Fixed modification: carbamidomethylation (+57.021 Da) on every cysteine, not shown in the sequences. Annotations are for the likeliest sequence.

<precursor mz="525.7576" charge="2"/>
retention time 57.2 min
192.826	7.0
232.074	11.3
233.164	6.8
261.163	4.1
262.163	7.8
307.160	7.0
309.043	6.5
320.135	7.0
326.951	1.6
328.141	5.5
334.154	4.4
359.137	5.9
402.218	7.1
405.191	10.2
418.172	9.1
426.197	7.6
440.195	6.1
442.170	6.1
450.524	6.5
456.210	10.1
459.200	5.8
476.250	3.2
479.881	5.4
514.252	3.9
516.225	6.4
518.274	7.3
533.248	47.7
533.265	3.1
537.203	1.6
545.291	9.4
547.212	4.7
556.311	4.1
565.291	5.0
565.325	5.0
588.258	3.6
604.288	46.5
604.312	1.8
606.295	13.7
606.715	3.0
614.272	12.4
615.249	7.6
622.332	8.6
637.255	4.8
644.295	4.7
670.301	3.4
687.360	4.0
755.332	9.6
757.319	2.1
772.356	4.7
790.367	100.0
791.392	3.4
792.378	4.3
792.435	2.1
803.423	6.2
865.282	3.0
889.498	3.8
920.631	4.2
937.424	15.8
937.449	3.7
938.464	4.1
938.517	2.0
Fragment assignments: b2 261.163, b4 476.250, b5 533.265, b7 790.367, y6-H2O 644.295, b7-H2O 772.356, a2 233.164
Suggested sequence: FLQSGPCNK - 75%
Precursor neutral mass: 1049.501 Da

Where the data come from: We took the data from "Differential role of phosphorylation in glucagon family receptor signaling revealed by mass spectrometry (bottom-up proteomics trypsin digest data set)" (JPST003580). Source species: Homo sapiens. The sample: strain: FreeStyle 293-F; material: cells; treatment: vehicle (DMSO); time: 10 min. Protease used: trypsin.